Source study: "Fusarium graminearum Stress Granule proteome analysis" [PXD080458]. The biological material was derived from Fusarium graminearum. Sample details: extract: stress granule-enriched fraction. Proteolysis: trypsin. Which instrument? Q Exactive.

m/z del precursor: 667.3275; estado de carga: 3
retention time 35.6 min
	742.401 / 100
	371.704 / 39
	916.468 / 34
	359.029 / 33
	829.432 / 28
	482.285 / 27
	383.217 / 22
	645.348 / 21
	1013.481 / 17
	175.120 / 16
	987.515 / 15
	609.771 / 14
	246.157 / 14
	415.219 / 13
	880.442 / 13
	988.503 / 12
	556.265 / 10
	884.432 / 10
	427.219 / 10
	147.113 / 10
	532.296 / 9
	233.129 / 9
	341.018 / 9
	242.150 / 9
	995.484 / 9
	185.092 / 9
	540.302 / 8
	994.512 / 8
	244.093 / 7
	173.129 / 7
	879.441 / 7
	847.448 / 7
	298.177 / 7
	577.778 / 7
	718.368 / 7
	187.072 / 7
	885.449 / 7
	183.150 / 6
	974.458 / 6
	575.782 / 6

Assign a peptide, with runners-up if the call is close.
LPSLEETGGEASSPYVHAR (99%)

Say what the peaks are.
175.120: y1
246.157: y2
383.217: y3
482.285: y4
645.348: y5
742.401: y6
371.704: y6(2+)
829.432: y7
415.219: y7(2+)
916.468: y8
298.177: b3
540.302: b5
884.432: b9
1013.481: b10
233.129: y4-NH3(2+)
183.150: a2
185.092: int(PS)
187.072: int(GE)
244.093: int(GGE)
427.219: int(PSLE)
556.265: int(PSLEE)